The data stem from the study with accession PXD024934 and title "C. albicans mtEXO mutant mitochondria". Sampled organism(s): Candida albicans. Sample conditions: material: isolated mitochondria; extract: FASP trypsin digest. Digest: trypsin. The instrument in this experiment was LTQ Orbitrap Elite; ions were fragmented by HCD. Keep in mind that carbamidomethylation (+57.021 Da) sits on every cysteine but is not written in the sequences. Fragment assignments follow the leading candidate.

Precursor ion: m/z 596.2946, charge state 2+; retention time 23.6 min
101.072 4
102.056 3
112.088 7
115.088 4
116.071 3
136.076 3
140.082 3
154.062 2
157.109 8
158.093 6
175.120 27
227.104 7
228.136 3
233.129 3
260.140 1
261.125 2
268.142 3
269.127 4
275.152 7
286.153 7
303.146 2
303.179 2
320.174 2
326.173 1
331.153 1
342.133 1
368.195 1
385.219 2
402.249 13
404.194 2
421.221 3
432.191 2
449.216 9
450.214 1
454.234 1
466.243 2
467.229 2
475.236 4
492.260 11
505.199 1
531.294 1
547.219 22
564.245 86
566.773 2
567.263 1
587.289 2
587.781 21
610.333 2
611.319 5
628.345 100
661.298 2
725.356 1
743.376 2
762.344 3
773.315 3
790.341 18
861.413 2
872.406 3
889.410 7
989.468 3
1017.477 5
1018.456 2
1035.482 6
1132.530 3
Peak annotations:
ion	m/z
y1	175.120
y2	303.179
y3	402.249
y4	531.294
y5	628.345
y6	743.376
y8	1035.482
b2	320.174
b3	449.216
b4	564.245
b5	661.298
b5++	331.153
b6	790.341
b7	889.410
b8	1017.477
y1-H2O	157.109
y1-NH3	158.093
y2-NH3	286.153
y3-NH3	385.219
y5-H2O	610.333
y5-NH3	611.319
y6-H2O	725.356
y8-NH3	1018.456
b2-NH3	303.146
b3-NH3	432.191
b4-NH3	547.219
b6-NH3	773.315
a3	421.221
a6	762.344
a7	861.413
parent-H2O++	587.289
parent-NH3++	587.781
internal-PE	227.104
internal-VQ	228.136
internal-PEV	326.173
internal-EDP	342.133
internal-PEVQ	454.234
internal-YEDP	505.199
immonium Q	101.072
immonium E	102.056
immonium R-NH3	112.088
immonium Y	136.076
Call: RYEDPEVQR
Posterior probability: 99%
Monoisotopic mass: 1190.5680 Da | Precursor error: +5.6 ppm | Share of listed intensity explained: 86% | Protein match: Heat shock protein SSC1, mitochondrial (SSC1, P83784) | Residues: 105-113 | Species: Candida albicans